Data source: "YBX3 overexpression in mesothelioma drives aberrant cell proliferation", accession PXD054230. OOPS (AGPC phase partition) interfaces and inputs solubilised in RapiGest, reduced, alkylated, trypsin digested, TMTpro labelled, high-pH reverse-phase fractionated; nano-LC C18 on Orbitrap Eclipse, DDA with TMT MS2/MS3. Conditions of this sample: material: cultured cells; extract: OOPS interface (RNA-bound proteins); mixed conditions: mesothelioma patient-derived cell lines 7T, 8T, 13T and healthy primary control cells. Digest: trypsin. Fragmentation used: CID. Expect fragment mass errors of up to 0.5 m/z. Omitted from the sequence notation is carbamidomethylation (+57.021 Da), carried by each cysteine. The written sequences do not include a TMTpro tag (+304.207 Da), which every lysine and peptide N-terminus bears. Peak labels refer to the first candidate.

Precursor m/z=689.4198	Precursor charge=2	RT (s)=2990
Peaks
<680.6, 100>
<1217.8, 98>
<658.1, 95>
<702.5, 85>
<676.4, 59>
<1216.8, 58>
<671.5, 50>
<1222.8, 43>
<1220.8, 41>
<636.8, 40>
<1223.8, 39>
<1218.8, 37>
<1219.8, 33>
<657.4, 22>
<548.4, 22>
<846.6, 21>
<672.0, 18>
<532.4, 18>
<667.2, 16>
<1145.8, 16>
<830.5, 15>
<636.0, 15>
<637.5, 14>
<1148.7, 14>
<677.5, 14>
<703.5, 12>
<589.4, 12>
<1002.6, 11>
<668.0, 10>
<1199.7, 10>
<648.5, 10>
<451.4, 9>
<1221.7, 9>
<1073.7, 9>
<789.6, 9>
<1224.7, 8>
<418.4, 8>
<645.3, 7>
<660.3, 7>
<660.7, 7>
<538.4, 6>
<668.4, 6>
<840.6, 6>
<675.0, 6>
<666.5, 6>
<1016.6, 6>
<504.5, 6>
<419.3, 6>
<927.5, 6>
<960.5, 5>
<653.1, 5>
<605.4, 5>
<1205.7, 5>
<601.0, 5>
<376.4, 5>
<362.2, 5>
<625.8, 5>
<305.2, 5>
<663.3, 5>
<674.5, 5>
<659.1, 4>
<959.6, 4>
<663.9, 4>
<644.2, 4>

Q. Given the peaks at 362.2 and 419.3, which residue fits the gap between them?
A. The residue matching the gap of 57.1 is glycine (G), residue mass 57.0.

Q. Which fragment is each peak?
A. {"y1": 451.4, "y2": 548.4, "y3": 605.4, "y4": 702.5, "y5": 789.6, "y6": 846.6, "y7": 959.6, "y8": 1016.6, "b1": 362.2, "b2": 419.3, "b3": 532.4, "b4": 589.4, "b5": 676.4, "b7": 830.5, "b8": 927.5, "a3": 504.5, "a5": 648.5, "precursor-H2O^2": 680.6, "b5 M+1": 677.5, "y4 M+1": 703.5}

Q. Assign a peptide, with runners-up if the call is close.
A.
1. GGLGSPGPK | 0.99

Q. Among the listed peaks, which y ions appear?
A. y1, y2, y3, y4, y5, y6, y7 and y8.

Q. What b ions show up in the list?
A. b1, b2, b3, b4, b5, b7 and b8.

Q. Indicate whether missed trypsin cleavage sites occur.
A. None.

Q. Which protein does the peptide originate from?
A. Collagen alpha-1(III) chain (COL3A1, P02461), residues 732 to 740.